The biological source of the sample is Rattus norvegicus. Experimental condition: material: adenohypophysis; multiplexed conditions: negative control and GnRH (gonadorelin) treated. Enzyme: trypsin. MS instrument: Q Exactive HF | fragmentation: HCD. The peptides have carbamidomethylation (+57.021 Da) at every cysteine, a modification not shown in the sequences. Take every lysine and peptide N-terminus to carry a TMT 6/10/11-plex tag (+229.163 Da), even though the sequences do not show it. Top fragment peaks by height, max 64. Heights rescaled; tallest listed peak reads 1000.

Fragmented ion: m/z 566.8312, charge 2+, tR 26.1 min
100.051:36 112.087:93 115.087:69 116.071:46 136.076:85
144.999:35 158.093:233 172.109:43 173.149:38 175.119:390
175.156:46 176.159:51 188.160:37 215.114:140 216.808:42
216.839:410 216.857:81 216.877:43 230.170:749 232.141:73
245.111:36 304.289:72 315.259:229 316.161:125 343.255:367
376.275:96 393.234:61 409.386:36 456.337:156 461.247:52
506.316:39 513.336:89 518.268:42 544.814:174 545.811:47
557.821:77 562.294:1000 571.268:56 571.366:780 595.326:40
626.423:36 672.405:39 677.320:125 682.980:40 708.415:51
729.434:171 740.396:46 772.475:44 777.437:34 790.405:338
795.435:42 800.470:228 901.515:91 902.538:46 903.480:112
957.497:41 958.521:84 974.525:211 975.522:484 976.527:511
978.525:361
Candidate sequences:
1) ILDTGATGR 99%
PTMs: only the fixed ones | Chemical formula: C45[13C]4H86N13[15N]O16 | Theoretical neutral mass: 1131.6451 Da | Precursor mass error: +2.4 ppm | Intensity explained: 58% | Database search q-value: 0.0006 | Organism: Rattus norvegicus | Observed mass: 1131.648 Da | Residues the ladder does not order: none
Marked peaks:
  112.087 Imm-R-NH3
  158.093 y1-NH3
  175.119 y1
  215.114 y2-NH3
  230.170 whole tag
  232.141 y2
  315.259 a1
  316.161 y3-NH3
  343.255 b1
  456.337 b2
  461.247 y5
  557.821 parent-H2O(2+)
  562.294 y6
  571.366 b3
  672.405 b4
  677.320 y7
  729.434 b5
  772.475 a6
  790.405 y8
  800.470 b6
  901.515 b7